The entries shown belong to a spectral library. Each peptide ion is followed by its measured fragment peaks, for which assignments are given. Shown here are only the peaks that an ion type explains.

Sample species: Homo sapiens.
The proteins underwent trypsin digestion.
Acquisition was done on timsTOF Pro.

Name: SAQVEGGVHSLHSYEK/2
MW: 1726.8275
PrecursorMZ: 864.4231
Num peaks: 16
287.137 611 b3+
386.202 663 b4+
515.250 418 b5+
526.258 702 y4+
611.269 169 b7-H2O+
663.312 427 y5+
671.827 655 y12++
721.370 449 y13++
776.886 175 y14-NH3++
785.380 351 y14++
791.381 349 b15++
855.416 999 precursor-H2O++
1000.476 247 y8+
1213.593 611 y11+
1342.645 306 y12+
1343.637 397 y12+ isotope
ID confidence: 99%

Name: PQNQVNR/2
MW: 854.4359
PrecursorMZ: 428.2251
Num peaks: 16
226.120 53 b2+
272.134 37 y2-NH3+
289.163 39 y2+
340.163 28 b3+
371.209 32 y3-NH3+
388.236 97 y3+
419.714 121 precursor-NH3++
451.194 40 b4-NH3+
470.239 25 int QNQV
499.258 63 y4-NH3+
516.288 179 y4+
567.289 28 b5+
613.304 104 y5-NH3+
630.332 999 y5+
741.363 485 y6-NH3+
758.388 996 y6+
ID confidence: 99%

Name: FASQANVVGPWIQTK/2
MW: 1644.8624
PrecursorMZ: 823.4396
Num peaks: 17
376.220 199 y3+
434.203 209 b4+
489.307 200 y4+
505.245 247 b5+
601.273 84 b6-H2O+
602.262 130 b6-NH3+
619.283 148 b6+
662.366 178 y12-NH3++
701.333 280 b7-NH3+
718.354 236 b7+
772.433 299 y6+
817.421 86 b8+
829.456 999 y7+
928.526 724 y8+
1027.595 134 y9+
1141.644 259 y10+
1212.667 94 y11+
ID confidence: 99%